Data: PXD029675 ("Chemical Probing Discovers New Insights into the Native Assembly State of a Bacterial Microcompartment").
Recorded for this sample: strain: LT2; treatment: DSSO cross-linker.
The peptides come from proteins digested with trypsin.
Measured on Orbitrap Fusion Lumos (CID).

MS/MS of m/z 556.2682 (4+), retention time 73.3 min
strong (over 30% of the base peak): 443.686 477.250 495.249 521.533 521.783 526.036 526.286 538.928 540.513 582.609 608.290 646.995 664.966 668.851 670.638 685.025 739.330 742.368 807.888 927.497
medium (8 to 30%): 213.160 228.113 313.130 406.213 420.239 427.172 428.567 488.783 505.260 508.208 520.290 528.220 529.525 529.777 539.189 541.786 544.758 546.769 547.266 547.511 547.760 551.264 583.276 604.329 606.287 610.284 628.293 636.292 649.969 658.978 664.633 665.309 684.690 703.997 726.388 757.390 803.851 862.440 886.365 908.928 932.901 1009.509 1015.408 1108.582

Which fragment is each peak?
213.160 -> b2+, 406.213 -> y3+, 443.686 -> y7++, 477.250 -> y4+, 505.260 -> b9++, 508.208 -> y8++, 604.329 -> b11++, 608.290 -> y5+, 668.851 -> b12++, 670.638 -> y17+++, 739.330 -> y6+, 742.368 -> b13++, 807.888 -> b14++, 886.365 -> y7+, 908.928 -> b16++, 1009.509 -> b9+, 1015.408 -> y8+, 1108.582 -> b10+

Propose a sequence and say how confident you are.
  IVEVVSHMNVVEM(ox)MMAMQK: near certain, 98%

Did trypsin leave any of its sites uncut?
There are none.

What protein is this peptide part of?
Propanediol dehydratase large subunit (pduC, P37450, Salmonella typhimurium), residues 113 to 131 (shared; other genes: 7).

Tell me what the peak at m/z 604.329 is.
Ion: b11++. m/z: 604.329. Corresponds to the first 11 residues (IVEVVSHMNVV), charge 2+.